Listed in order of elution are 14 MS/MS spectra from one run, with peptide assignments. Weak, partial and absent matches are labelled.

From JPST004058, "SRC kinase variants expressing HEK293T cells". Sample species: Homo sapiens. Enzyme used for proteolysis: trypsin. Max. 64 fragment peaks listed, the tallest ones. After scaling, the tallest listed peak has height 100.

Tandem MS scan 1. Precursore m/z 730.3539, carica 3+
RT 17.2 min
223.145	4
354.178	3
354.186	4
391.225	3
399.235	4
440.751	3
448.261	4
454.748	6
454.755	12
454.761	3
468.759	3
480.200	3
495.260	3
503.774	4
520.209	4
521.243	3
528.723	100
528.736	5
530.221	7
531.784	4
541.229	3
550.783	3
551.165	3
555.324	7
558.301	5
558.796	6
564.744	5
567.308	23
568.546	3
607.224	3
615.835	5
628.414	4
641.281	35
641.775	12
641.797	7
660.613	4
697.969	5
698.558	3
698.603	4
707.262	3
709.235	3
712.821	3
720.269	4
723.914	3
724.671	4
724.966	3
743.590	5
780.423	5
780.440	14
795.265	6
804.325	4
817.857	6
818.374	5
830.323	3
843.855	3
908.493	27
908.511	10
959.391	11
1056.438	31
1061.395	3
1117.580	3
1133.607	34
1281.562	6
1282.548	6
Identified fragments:
959.391,y7
480.200,y7(2+)
1056.438,y8 +P
528.723,y8(2+)
1281.562,y11 +PGA
641.281,y11(2+)
817.857,y14(2+) +PQQ
555.324,b5
780.440,b7 +PQ
908.493,b8 +Q
454.748,b8(2+)
531.784,b10(2+) +PG
1133.607,b11 +A
567.308,b11(2+)
615.835,b12(2+) +P
520.209,y8-NH3(2+)
558.301,b11-H2O(2+)
558.796,b11-NH3(2+)
724.671,precursor-NH3(3+)
354.178,internal QQP
Likeliest peptide: KIGQQPQQPGAPPQQDY(+79.97)TK
Reliability: probable
Theoretical neutral mass: 2188.0314 Da | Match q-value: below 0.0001 | Protein: Far upstream element-binding protein 2 (KHSRP, Q92945) | Organism: Homo sapiens

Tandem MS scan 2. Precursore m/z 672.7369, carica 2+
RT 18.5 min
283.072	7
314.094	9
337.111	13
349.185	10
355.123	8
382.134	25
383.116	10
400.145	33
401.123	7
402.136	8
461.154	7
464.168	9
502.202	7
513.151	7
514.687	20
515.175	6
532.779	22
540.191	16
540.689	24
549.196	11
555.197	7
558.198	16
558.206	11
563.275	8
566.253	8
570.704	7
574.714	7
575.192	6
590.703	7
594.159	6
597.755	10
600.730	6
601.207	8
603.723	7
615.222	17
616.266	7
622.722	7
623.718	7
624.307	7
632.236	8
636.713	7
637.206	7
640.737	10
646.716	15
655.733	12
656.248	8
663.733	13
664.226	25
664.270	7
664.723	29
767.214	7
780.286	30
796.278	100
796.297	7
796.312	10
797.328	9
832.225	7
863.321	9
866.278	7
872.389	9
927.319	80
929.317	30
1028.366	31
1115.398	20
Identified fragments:
349.185,y3 +MAK
796.278,y6 +GY(+79.97)M(+15.99)
927.319,y7 +M
464.168,y7(2+)
1028.366,y8 +T
514.687,y8(2+)
1115.398,y9 +S
558.198,y9(2+)
615.222,y10(2+) +N
549.196,b5
863.321,y7-CH4SO
400.145,b4-H2O
401.123,b4-NH3
832.225,b7-NH3
640.737,precursor-CH4SO(2+)
663.733,precursor-H2O(2+)
664.226,precursor-NH3(2+)
664.723,precursor-NH3(2+) 13C
Likeliest peptide: DNSTMGY(+79.97)M(+15.99)MAK
Reliability: possible
Next best: DNSTMGY(+79.97)MM(+15.99)AK, unlikely
Same sequence; the site is what is uncertain.

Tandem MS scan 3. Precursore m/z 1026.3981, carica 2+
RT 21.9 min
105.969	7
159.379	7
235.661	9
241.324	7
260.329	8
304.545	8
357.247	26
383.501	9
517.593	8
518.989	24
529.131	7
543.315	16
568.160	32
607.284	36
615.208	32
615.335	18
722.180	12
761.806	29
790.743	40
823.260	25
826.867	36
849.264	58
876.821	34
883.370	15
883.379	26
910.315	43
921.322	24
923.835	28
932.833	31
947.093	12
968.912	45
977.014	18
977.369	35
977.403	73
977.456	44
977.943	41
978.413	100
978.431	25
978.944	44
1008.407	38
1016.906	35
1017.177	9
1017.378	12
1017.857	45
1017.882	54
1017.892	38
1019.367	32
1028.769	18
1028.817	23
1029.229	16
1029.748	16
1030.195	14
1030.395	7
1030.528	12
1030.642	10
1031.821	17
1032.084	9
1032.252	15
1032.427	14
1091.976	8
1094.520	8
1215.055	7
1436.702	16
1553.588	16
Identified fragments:
357.247,y3 +LPK
615.335,y5 +EE
921.322,b8
932.833,y15-NH3(2+)
607.284,b6-H2O
977.403,precursor-H3PO4(2+)
1017.378,precursor-H2O(2+)
1017.882,precursor-NH3(2+)
Likeliest peptide: VASETHS(+79.97)EGSEY(+79.97)EELPK
Reliability: unlikely
Next best: VASETHS(+79.97)EGS(+79.97)EYEELPK, unlikely; VASET(+79.97)HSEGSEY(+79.97)EELPK, unlikely
Same sequence; the site is what is uncertain.

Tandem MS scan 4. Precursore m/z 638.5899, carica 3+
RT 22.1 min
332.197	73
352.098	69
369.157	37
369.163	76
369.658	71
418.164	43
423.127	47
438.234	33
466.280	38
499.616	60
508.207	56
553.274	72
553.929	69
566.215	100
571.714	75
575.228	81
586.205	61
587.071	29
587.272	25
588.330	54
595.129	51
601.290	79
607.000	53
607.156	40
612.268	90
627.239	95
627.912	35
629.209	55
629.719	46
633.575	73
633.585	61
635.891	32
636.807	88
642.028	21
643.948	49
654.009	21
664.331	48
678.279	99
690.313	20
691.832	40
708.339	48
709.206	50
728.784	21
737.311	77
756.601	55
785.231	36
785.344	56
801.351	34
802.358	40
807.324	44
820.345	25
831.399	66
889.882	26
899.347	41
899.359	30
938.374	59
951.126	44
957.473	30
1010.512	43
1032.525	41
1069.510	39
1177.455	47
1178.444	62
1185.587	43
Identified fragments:
737.311,y4
369.163,y4(2+)
508.207,y6(2+) +YD
899.359,b7
1177.455,b9 +YD
418.164,y5-NH3(2+)
Likeliest peptide: GYDRYEDYDYRY(+79.97)R
Reliability: unlikely
Next best: GYDRYEDYDY(+79.97)RYR, unlikely
Same sequence; the site is what is uncertain.

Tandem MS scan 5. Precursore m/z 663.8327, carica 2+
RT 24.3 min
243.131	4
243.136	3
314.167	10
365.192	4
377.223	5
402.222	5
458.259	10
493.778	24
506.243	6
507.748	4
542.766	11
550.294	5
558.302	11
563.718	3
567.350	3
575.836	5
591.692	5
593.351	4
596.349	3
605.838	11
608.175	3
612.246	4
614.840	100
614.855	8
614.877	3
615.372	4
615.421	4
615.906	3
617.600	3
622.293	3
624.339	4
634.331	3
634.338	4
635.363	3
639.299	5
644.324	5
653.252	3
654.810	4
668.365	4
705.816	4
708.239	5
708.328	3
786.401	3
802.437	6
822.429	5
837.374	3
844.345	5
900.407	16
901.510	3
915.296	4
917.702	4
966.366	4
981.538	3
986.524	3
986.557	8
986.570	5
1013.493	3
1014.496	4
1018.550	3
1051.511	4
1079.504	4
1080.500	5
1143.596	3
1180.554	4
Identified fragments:
506.243,y4
634.338,y5 +K
900.407,y7 +S(+79.97)V
1013.493,y8 +L
542.766,y9(2+) +A
243.136,b2 +LE
314.167,b3 +A
1079.504,b9
1180.554,b10 +T
802.437,y7-H3PO4
458.259,y8-H3PO4(2+)
986.557,y9-H3PO4
493.778,y9-H3PO4(2+)
558.302,y10-H3PO4(2+)
981.538,b9-H3PO4
1051.511,a9
614.840,precursor-H3PO4(2+)
1014.496,y8 13C
1080.500,b9 13C
Likeliest peptide: LEALS(+79.97)VKEETK
Reliability: confident
Theoretical neutral mass: 1325.6480 Da | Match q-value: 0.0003 | Protein: Ran-specific GTPase-activating protein (RANBP1, P43487) | Organism: Homo sapiens

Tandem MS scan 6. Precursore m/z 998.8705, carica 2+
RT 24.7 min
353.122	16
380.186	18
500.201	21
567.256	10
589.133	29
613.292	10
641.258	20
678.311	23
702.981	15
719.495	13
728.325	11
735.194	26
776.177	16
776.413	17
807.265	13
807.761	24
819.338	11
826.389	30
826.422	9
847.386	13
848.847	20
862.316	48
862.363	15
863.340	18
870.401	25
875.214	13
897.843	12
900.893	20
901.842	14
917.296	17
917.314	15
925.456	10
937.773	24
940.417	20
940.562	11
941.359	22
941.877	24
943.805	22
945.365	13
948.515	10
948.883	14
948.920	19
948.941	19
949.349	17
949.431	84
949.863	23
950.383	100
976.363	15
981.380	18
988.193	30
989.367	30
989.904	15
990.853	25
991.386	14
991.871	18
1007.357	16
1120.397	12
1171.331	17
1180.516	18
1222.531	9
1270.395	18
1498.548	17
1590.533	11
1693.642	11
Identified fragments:
917.314,y7
1171.331,y9 +SS(+79.97)
1270.395,y10 +V
862.316,y14(2+)
897.843,y15(2+) +A
941.359,y16(2+) +S
500.201,b5
613.292,b6 +L
826.389,b8 +NV
819.338,y7-H3PO4
848.847,y15-H3PO4(2+)
949.863,precursor-H3PO4(2+)
Likeliest peptide: DSAPELNVSS(+79.97)S(+79.97)ETEEDK
Reliability: unlikely
Next best: DSAPELNVSS(+79.97)SET(+79.97)EEDK, unlikely; DSAPELNVS(+79.97)SS(+79.97)ETEEDK, unlikely; DSAPELNVS(+79.97)SSET(+79.97)EEDK, unlikely
Same sequence; the site is what is uncertain.
Protein: Ubiquitin carboxyl-terminal hydrolase 48 (USP48, Q86UV5) | Organism: Homo sapiens

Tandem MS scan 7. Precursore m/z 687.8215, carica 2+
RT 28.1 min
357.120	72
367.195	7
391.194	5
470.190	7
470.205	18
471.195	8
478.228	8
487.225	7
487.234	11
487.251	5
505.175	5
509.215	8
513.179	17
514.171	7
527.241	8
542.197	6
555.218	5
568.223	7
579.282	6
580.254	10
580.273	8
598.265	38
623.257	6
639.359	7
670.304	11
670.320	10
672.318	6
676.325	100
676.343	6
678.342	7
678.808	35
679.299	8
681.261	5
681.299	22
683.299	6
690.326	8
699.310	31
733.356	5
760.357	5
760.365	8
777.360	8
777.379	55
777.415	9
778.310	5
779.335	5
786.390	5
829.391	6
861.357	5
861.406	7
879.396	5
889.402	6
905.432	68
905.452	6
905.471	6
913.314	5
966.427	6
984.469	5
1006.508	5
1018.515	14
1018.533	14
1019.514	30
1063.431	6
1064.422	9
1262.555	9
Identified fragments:
391.194,y3 +SER
478.228,y4 +S
676.325,y6 +PT
777.379,y7 +T
905.432,y8 +Q
1018.515,y9 +L
357.120,b2 +LY(+79.97)
470.205,b3 +L
598.265,b4 +Q
699.310,b5 +T
580.254,b4-H2O
681.299,b5-H2O
779.335,b6-NH3
879.396,b7-H2O
966.427,b8-H2O
678.808,precursor-H2O(2+)
679.299,precursor-NH3(2+)
Likeliest peptide: LY(+79.97)LQTPTSSER
Reliability: confident
Theoretical neutral mass: 1373.6228 Da | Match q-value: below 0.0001 | Protein: Ankyrin-2 (ANK2, Q01484) | Organism: Homo sapiens

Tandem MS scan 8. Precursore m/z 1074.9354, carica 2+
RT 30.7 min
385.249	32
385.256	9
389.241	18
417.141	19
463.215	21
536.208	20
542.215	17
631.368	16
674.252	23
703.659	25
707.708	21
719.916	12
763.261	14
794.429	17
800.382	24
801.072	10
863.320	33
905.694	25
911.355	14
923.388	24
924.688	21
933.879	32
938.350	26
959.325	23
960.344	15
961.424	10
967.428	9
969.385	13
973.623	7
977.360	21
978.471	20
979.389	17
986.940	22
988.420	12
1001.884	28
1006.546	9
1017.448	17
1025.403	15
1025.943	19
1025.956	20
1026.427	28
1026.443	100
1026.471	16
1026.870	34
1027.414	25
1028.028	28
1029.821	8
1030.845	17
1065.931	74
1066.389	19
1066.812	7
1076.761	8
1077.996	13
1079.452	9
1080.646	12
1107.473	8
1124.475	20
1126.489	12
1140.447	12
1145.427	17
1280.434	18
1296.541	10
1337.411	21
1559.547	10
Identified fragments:
389.241,y3 +IEK
631.368,y5 +EI
961.424,y7 +SY(+79.97)
1124.475,y8 +Y
1296.541,y10 +GD
1025.403,b9
1001.884,b16(2+)
1107.473,y8-NH3
1025.943,precursor-H3PO4(2+)
1065.931,precursor-H2O(2+)
Likeliest peptide: TTKT(+79.97)PEDGDYSY(+79.97)EIIEK
Reliability: possible
Next best: TTKT(+79.97)PEDGDY(+79.97)SYEIIEK, unlikely; T(+79.97)TKTPEDGDYSY(+79.97)EIIEK, unlikely
Same sequence; the site is what is uncertain.

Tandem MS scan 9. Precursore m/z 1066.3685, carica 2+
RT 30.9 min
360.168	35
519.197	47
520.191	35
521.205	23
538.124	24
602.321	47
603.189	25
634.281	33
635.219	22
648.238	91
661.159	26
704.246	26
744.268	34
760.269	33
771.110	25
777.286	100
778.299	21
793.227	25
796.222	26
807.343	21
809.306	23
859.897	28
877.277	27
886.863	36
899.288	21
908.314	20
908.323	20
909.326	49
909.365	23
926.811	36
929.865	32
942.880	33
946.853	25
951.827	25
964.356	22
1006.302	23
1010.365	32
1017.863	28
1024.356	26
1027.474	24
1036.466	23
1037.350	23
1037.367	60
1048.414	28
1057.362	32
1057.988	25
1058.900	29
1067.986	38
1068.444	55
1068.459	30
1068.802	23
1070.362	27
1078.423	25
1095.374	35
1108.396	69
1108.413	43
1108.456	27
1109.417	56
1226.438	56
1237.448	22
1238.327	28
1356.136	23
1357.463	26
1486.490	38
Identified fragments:
519.197,y3 +TY(+79.97)R
648.238,y4 +E
777.286,y5 +E
908.323,y6 +M
1037.367,y7 +E
1108.396,y8 +A
1237.448,y9 +E
603.189,b4
1095.374,b8
877.277,b6-H2O
1057.362,precursor-H2O(2+)
Likeliest peptide: VMEY(+79.97)EYEAEMEETY(+79.97)R
Reliability: probable
Next best: VMEYEY(+79.97)EAEMEETY(+79.97)R, unlikely
Same sequence; the site is what is uncertain.
Theoretical neutral mass: 2130.7241 Da | Protein: YLP motif-containing protein 1 (YLPM1, P49750) | Organism: Homo sapiens

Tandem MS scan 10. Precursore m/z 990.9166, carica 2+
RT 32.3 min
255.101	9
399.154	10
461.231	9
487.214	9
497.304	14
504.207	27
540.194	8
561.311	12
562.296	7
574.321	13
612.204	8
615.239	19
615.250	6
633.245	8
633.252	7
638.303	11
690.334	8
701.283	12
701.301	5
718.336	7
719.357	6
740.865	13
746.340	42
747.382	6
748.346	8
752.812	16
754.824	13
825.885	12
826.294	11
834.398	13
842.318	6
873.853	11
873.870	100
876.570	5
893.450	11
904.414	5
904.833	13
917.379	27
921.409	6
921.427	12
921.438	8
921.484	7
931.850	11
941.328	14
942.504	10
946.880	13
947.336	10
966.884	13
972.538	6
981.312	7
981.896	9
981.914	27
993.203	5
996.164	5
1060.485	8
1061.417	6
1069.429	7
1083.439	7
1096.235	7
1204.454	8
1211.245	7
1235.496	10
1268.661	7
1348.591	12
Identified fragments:
690.334,y6
834.398,y8 +GS
921.427,y9 +S
1235.496,y11 +Y(+79.97)A
1348.591,y12 +L
873.870,y16(2+)
917.379,y17(2+) +S
504.207,b5
633.252,b6 +E
746.340,b7 +L
1204.454,b11
904.414,y9-NH3
615.239,b6-H2O
981.914,precursor-H2O(2+)
399.154,internal PDGE
Likeliest peptide: FSPDGELY(+79.97)ASGSEDGTLR
Reliability: confident
Theoretical neutral mass: 1979.8150 Da | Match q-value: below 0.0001 | Protein: Serine-threonine kinase receptor-associated protein (STRAP, Q9Y3F4) | Organism: Homo sapiens

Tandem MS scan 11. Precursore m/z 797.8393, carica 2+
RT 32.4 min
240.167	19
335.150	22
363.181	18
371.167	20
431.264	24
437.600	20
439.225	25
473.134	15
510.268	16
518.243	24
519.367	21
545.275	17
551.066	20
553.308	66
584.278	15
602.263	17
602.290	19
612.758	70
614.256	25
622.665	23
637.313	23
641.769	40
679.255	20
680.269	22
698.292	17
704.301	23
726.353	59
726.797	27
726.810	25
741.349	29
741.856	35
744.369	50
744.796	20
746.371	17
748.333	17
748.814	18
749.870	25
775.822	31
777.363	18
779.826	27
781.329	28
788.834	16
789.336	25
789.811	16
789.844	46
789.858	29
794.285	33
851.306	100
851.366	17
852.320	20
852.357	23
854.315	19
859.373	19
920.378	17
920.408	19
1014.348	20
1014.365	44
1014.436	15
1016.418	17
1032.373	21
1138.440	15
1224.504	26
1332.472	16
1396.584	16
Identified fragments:
679.255,y5
794.285,y6 +D
851.306,y7 +G
1014.365,y8 +Y
1224.504,y10 +PL
612.758,y10(2+)
698.292,y13(2+) +GGG
726.797,y14(2+) +G
371.167,b6
744.369,b9 +PLY
726.353,b9-H2O
788.834,precursor-H2O(2+)
789.336,precursor-NH3(2+)
789.844,precursor-NH3(2+) 13C
Likeliest peptide: AAGGGGPLYGDGY(+79.97)GFR
Reliability: probable
Theoretical neutral mass: 1593.6613 Da | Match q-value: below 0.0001 | Protein: SRC kinase signaling inhibitor 1 (SRCIN1, Q9C0H9) | Organism: Homo sapiens

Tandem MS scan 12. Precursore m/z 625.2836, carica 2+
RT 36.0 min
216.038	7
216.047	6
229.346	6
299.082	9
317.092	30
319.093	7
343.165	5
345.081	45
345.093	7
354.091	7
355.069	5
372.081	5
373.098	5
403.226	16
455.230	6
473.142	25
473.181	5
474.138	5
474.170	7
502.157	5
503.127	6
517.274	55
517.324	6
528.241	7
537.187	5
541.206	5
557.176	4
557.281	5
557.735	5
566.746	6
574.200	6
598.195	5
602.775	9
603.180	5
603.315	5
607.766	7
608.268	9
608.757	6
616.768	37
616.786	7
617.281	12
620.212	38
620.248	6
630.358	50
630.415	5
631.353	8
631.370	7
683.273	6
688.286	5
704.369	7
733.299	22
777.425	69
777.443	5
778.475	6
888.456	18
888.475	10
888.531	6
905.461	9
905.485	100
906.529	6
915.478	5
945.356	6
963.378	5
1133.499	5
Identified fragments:
403.226,y3 +DIR
517.274,y4 +N
630.358,y5 +L
777.425,y6 +F
905.485,y7 +Q
345.081,b2 +TY(+79.97)
473.142,b3 +Q
620.212,b4 +F
733.299,b5 +L
888.456,y7-NH3
603.180,b4-NH3
317.092,a2
616.768,precursor-NH3(2+)
Likeliest peptide: TY(+79.97)QFLNDIR
Reliability: confident
Theoretical neutral mass: 1248.5540 Da | Protein: Ribosomal RNA processing protein 36 homolog (RRP36, Q96EU6) | Organism: Homo sapiens

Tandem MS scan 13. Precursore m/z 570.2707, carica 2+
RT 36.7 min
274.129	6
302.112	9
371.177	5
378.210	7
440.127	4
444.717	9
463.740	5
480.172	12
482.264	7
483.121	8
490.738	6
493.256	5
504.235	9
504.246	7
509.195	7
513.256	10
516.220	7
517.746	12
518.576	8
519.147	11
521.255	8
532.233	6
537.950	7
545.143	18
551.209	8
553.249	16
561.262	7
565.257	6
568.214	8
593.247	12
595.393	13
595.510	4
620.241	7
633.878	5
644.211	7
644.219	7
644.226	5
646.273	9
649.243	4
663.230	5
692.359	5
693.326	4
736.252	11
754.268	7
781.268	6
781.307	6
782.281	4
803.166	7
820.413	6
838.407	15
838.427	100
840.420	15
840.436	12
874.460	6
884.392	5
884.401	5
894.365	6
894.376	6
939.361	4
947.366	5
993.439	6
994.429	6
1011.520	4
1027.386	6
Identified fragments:
595.393,y5
838.427,y6 +Y(+79.97)
302.112,b2 +DW
545.143,b3 +Y(+79.97)
644.211,b4 +V
781.268,b5 +H
894.365,b6 +L
993.439,b7 +V
504.246,y7-NH3(2+)
561.262,precursor-H2O(2+)
593.247,internal Y(+79.97)VHL
Likeliest peptide: DWY(+79.97)VHLVK
Reliability: confident
Theoretical neutral mass: 1138.5212 Da | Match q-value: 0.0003 | Protein: Huntingtin (HTT, P42858) | Organism: Homo sapiens

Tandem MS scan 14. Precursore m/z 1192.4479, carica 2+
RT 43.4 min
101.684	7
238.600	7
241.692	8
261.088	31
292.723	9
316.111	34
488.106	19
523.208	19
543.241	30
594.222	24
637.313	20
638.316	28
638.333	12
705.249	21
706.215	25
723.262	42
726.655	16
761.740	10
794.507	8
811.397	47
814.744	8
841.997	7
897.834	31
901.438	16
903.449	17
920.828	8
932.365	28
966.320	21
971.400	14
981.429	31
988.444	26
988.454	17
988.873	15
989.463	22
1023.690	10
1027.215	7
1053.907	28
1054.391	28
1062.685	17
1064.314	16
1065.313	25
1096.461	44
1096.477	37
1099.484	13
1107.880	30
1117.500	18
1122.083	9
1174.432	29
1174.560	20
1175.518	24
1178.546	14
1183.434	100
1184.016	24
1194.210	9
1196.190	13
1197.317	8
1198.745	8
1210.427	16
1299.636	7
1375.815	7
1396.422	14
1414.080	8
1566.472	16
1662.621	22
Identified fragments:
637.313,y5
901.438,y7 +TY
988.454,y8 +S
1117.500,y9 +E
988.873,y16(2+)
261.088,b2 +EM
594.222,b5 +FDA
723.262,b6 +E
1396.422,b11
1099.484,y9-H2O
1053.907,y17-NH3(2+)
705.249,b6-H2O
1566.472,b13-H2O
1183.434,precursor-H2O(2+)
316.111,internal DAE
488.106,internal EY(+79.97)D
Likeliest peptide: EMFDAEY(+79.97)DEGESTYFDDLK
Reliability: probable
Theoretical neutral mass: 2382.8763 Da | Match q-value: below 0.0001 | Protein: Ribosome biogenesis protein BMS1 homolog (BMS1, Q14692) | Organism: Homo sapiens